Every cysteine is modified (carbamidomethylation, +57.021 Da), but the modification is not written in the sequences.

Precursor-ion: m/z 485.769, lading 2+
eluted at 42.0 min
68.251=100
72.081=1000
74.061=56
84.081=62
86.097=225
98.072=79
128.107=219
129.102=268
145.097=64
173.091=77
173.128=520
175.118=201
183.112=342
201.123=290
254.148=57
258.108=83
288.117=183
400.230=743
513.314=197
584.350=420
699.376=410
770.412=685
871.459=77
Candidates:
1) VTADALPAGR, confident, 99%
Modifications: none
Formula: C41H71N13O14
Calculated monoisotopic mass: 969.5243 Da
Share of listed intensity explained: 89%
Bonds covered: 7 of 9
Taxon: Chlamydomonas reinhardtii
Precursor neutral mass: 969.523 Da
Residues whose order the peaks leave open: P7-G9
Ions assigned: y1 = 175.118; y4 = 400.230; y5 = 513.314; y6 = 584.350; y7 = 699.376; y8 = 770.412; y9 = 871.459; b2 = 201.123; b2-18 = 183.112; b3-18 = 254.148; a2 = 173.128; internal TA-28 = 145.097; internal TA = 173.091; internal ADA = 258.108; internal TAD = 288.117; V immonium = 72.081; T immonium = 74.061; L/I immonium = 86.097

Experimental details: Sample source (organism): Chlamydomonas reinhardtii. The sample: material: soluble secretome of mating gametes; extract: SDS-PAGE gel slice, tryptic digest. The peptides result from digestion with trypsin. The experiment used Orbitrap Fusion as its mass spectrometer.